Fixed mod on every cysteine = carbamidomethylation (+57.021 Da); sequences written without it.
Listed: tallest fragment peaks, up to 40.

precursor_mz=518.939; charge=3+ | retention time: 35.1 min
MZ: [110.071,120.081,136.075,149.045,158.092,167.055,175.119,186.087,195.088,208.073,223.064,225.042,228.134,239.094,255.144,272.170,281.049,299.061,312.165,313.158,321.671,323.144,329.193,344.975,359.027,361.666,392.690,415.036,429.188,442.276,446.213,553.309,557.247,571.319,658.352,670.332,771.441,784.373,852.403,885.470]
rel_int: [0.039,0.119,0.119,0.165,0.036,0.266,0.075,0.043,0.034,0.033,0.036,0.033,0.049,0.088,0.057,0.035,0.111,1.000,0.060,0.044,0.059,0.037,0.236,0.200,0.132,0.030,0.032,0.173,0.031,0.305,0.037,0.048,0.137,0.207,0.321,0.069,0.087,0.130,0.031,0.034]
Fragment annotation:
658.352 y6+
442.276 y4+
329.193 y3+
571.319 y5+
557.247 b5+
784.373 b7+
120.081 imm F
771.441 y7+
175.119 y1+
670.332 b6+
312.165 y3-NH3+
255.144 y2-NH3+
228.134 IN internal
553.309 y5-H2O+
186.087 GQ internal
110.071 imm H
323.144 HGQ internal
158.092 y1-NH3+
272.170 y2+
195.088 HG internal
885.470 y8+
392.690 b7++
429.188 b4+
Peptide candidates: {"FSHGQINLSELGPR": 0.99}
Calculated mass: 1553.7950 Da
Matched intensity: 46%
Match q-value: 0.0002
Residues whose order the peaks leave open: F1-G4

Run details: The protease here was trypsin. Instrument used: Q Exactive. Fragmentation used: HCD.